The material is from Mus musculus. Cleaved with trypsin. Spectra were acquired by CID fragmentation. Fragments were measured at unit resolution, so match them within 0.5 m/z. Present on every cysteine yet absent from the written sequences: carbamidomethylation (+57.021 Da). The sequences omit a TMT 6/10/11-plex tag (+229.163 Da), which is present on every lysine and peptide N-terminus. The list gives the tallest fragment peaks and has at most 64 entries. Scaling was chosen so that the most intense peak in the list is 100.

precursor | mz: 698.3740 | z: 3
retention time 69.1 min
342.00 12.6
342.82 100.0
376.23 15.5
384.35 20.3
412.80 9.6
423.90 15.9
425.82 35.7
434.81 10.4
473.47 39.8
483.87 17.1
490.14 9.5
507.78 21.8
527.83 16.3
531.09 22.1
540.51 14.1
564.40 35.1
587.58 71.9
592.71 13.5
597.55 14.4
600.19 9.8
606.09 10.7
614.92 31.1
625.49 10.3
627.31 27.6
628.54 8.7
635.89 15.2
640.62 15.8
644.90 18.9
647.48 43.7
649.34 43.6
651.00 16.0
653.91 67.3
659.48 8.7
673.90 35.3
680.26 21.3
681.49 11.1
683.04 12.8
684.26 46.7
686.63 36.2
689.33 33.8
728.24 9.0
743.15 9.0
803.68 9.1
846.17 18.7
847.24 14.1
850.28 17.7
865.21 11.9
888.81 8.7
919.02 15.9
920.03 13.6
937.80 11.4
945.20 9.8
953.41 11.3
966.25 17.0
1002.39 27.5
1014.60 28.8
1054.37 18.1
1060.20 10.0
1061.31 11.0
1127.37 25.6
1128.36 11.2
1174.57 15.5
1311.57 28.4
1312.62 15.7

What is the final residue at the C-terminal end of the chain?
Lysine, i.e. K.

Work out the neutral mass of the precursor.
Using (m/z − 1.00728) × 3, the mass is 2092.100 Da.

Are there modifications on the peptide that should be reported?
Reportable modification: yes; phosphorylation on T12.

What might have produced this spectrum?
AAVGVTGNDITT[Phospho]PPNK
How sure: 98%

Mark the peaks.
y1 +K (376.23) | y2 +N (490.14) | y3 +P (587.58) | y4 +P (684.26) | y4²⁺ (342.82) | y5 +T[Phospho] (865.21) | y6 +T (966.25) | y6²⁺ (483.87) | b5 (627.31) | b6 +T (728.24) | b9 +GND (1014.60) | b9²⁺ (507.78) | b10 +I (1127.37) | b10²⁺ (564.40) | b11²⁺ +T (614.92) | b12-H3PO4 (1311.57) | b10 iso1 (1128.36) | b12-H3PO4 iso1 (1312.62)

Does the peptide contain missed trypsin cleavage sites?
Missed cleavages: none.